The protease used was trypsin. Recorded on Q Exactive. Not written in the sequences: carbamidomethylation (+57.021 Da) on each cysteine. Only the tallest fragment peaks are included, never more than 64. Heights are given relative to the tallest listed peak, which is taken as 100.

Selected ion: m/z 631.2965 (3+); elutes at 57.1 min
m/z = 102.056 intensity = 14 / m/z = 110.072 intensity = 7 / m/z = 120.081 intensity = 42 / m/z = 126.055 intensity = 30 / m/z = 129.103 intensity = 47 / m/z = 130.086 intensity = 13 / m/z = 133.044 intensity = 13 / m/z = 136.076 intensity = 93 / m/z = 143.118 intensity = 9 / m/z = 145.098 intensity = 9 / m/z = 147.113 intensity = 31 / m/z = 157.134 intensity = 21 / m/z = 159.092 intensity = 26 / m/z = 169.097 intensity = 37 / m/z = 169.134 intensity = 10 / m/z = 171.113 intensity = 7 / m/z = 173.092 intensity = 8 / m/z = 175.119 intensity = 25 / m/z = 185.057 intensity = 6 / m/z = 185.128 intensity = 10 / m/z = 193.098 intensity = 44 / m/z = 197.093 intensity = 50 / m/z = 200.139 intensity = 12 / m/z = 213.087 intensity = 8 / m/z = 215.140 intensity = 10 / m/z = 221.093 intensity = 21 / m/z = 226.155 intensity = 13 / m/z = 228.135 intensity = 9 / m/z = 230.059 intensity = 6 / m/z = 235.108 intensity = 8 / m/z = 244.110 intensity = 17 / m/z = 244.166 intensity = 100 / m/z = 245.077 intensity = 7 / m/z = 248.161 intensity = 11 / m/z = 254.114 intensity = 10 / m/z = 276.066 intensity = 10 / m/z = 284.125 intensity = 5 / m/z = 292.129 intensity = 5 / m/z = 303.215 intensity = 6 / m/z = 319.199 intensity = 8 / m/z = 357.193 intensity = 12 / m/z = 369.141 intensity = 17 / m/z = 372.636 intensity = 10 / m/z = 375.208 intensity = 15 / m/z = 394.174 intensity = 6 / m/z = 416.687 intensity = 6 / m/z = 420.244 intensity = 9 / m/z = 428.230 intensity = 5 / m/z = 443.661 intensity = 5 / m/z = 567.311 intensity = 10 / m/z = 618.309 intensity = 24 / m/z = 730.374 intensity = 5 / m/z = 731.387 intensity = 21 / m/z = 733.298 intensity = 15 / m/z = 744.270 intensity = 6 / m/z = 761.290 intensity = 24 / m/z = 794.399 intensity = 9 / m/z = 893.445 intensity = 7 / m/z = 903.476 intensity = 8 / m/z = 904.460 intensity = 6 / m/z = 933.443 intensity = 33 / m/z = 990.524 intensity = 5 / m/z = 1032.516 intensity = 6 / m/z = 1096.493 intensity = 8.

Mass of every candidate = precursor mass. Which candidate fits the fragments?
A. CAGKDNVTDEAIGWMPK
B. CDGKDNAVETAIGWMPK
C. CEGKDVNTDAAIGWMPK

CDGKDNAVETAIGWMPK, option B. Matched b and y ions: 5 for A, 9 for B and 5 for C.

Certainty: firm, 99%
Explained peaks:
102.06 → imm(E)
129.10 → y1-H2O
130.09 → y1-NH3
133.04 → a1
147.11 → y1
159.09 → imm(W)
226.16 → y2-H2O
244.17 → y2
276.07 → b2
357.19 → int IGW
372.64 → b7-NH3++
375.21 → y3
428.23 → int AIGW
618.31 → y5
731.39 → y6
733.30 → a7
744.27 → b7-NH3
761.29 → b7
903.48 → y8
1032.52 → y9